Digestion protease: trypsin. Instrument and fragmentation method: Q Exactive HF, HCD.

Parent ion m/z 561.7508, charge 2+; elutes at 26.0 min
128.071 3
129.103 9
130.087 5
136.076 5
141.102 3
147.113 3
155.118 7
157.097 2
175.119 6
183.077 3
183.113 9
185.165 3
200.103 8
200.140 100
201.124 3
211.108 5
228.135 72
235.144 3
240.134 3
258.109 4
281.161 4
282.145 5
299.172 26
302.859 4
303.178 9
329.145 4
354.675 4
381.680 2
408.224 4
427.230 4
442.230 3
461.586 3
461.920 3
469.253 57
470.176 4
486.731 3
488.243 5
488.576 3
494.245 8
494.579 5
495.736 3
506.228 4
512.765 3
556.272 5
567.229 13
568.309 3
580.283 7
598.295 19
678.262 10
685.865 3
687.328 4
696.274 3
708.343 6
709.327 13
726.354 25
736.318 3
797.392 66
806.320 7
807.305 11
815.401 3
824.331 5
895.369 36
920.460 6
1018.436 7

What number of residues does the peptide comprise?
9 amino acid residues.

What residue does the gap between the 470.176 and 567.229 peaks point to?
The interval measures 97.053 and matches proline (P), residue mass 97.053.

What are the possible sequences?
NLAQEPS(ph)QR - secure, 99%

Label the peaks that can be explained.
175.119 y1 | 303.178 y2 | 470.176 y3 | 567.229 y4 | 696.274 y5 | 824.331 y6 | 895.369 y7 | 228.135 b2 | 299.172 b3 | 427.230 b4 | 556.272 b5 | 469.253 y4-H3PO4 | 598.295 y5-H3PO4 | 678.262 y5-H2O | 726.354 y6-H3PO4 | 806.320 y6-H2O | 807.305 y6-NH3 | 797.392 y7-H3PO4 | 211.108 b2-NH3 | 281.161 b3-H2O | 282.145 b3-NH3 | 200.140 a2 | 512.765 p-H3PO4²⁺ | 200.103 int(AQ) | 258.109 int(QE) | 329.145 int(AQE) | 442.230 int(LAQE)

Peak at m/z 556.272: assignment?
The annotation at m/z 556.272 is b5, which stands for the first 5 residues (NLAQE), charge 1+.

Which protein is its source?
Lethal(2) giant larvae protein homolog 1 (LLGL1, Q15334), residues 437 to 445.

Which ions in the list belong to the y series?
y1, y2, y3, y4, y5, y6 and y7.

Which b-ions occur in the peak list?
b2, b3, b4 and b5.